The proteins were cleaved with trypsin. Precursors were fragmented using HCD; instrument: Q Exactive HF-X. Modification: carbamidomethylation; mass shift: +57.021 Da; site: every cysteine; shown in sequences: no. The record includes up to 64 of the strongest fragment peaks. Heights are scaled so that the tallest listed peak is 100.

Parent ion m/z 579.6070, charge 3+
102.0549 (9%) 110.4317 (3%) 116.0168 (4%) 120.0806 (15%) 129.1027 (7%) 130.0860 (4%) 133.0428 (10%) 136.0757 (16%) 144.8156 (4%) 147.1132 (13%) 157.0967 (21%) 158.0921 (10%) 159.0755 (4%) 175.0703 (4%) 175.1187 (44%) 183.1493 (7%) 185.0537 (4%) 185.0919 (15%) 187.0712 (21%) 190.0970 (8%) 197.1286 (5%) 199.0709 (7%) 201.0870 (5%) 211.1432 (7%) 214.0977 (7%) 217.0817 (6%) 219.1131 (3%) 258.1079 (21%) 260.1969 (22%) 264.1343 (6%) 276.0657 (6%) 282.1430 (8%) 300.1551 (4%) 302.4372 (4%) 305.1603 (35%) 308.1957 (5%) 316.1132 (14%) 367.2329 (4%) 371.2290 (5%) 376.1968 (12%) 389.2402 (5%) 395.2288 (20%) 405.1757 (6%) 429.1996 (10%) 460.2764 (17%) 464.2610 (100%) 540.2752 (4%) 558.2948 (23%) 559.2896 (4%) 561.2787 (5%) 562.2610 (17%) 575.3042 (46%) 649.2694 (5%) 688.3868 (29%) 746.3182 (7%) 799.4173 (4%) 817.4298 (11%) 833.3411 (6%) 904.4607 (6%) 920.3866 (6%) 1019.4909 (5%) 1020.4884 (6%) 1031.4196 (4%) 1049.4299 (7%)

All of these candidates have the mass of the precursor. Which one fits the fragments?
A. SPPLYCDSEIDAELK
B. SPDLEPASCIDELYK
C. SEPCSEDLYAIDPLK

Select A (SPPLYCDSEIDAELK).

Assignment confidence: confident
Ion assignments: 102.0549: imm. E | 129.1027: y1-H2O | 130.0860: y1-NH3 | 133.0428: imm. C(cam) | 136.0757: imm. Y | 147.1132: y1 | 157.0967: a2 | 185.0919: b2 | 260.1969: y2 | 264.1343: b3-H2O | 282.1430: b3 | 300.1551: internal IDA | 308.1957: internal PPL | 316.1132: internal DAE | 367.2329: a4 | 371.2290: y3-H2O | 389.2402: y3 | 395.2288: b4 | 429.1996: internal EIDA | 460.2764: y4 | 540.2752: b5-H2O | 558.2948: b5 | 575.3042: y5 | 649.2694: internal PLYCD | 688.3868: y6 | 746.3182: internal PPLYCD | 799.4173: y7-H2O | 817.4298: y7 | 833.3411: b7 | 904.4607: y8 | 920.3866: b8 | 1019.4909: y9 | 1020.4884: y9 13C | 1031.4196: b9-H2O | 1049.4299: b9